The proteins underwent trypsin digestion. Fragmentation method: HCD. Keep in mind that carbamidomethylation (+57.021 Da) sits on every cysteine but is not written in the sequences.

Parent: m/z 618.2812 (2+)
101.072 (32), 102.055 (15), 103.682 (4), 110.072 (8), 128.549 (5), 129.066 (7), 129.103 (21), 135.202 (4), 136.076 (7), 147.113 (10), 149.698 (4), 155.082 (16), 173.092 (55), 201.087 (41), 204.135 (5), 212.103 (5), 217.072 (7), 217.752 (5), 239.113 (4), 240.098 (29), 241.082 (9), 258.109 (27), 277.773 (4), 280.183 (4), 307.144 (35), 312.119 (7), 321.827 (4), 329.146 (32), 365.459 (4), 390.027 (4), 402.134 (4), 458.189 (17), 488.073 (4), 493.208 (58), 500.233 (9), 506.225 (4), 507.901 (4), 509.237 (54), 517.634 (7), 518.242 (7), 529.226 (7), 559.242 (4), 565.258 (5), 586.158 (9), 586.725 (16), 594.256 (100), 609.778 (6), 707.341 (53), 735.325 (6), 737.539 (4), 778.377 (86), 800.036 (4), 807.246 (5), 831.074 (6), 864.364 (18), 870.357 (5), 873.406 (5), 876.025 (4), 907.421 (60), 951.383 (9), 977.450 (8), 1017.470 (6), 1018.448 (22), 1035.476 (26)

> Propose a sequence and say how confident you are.
AEQEALTGECK, 99%

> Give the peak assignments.
101.072,immonium Q
102.055,immonium E
129.103,y1-H2O
147.113,y1
173.092,a2
201.087,b2
240.098,int EQ-H2O
258.109,int EQ
307.144,y2
312.119,b3-NH3
329.146,b3
458.189,b4
493.208,y4
509.237,y9-H2O²⁺
518.242,y9²⁺
529.226,b5
594.256,y5
707.341,y6
778.377,y7
907.421,y8
1017.470,y9-H2O
1018.448,y9-NH3
1035.476,y9

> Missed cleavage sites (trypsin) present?
Zero.

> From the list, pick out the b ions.
b2, b3, b4 and b5.

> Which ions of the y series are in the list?
y1, y2, y4, y5, y6, y7, y8 and y9.

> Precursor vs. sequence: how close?
The error is -1.7 ppm, given a calculated m/z of 618.2823.